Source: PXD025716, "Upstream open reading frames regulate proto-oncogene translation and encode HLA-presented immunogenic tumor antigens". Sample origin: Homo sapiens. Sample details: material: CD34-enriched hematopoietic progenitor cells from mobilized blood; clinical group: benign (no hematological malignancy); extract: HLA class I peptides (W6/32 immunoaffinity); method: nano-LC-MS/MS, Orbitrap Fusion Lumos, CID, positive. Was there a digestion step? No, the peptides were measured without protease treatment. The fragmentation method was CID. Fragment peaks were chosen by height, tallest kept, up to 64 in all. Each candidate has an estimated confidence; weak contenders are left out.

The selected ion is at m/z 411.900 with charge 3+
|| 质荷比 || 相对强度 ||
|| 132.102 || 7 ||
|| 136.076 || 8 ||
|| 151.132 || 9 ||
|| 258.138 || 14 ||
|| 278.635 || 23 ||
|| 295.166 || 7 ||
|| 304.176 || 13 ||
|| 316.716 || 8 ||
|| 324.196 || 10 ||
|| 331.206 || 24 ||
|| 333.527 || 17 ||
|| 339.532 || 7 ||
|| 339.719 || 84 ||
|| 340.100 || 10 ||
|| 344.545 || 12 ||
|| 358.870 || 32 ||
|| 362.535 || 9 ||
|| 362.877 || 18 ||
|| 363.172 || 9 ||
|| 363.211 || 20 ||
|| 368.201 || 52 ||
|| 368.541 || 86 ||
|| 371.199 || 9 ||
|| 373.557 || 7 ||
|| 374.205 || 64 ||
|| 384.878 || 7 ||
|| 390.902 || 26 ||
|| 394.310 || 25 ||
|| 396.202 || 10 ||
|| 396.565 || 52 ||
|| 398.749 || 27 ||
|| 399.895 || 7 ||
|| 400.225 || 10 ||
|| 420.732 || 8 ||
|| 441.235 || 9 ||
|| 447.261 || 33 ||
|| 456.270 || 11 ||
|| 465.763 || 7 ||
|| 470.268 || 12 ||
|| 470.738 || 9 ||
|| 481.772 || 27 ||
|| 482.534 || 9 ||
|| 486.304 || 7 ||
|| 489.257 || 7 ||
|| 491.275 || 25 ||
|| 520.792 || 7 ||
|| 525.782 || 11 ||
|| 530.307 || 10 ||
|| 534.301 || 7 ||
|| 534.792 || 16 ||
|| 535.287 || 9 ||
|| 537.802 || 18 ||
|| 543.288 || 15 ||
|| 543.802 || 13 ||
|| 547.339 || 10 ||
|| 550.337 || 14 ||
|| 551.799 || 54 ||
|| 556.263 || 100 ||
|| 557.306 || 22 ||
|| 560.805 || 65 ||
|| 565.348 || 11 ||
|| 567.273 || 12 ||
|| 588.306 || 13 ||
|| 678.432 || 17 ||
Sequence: FRHDKRVYL 0.99
Calculated mass: 1232.6778 Da
Matched intensity: 34%
Cleavages seen: 8 of 8
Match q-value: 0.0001
Source protein: Pre-mRNA-processing-splicing factor 8 (PRPF8, Q6P2Q9)
Protein positions: 81-89
Protein's organism: Homo sapiens
Measured neutral mass: 1232.678 Da
Ion assignments: 132.102 y(1), 295.166 y(2), 550.337 y(4), 678.432 y(5), 339.719 y(5)^2, 465.763 y(7)^2, 362.877 y(8)^3, 304.176 b(2), 441.235 b(3), 556.263 b(4), 278.635 b(4)^2, 420.732 b(6)^2, 470.268 b(7)^2, 551.799 b(8)^2, 331.206 y(5)-17^2, 543.288 b(8)-17^2, 547.339 int. KRVY, 136.076 Imm-Y, 363.211 y(8)^3 iso1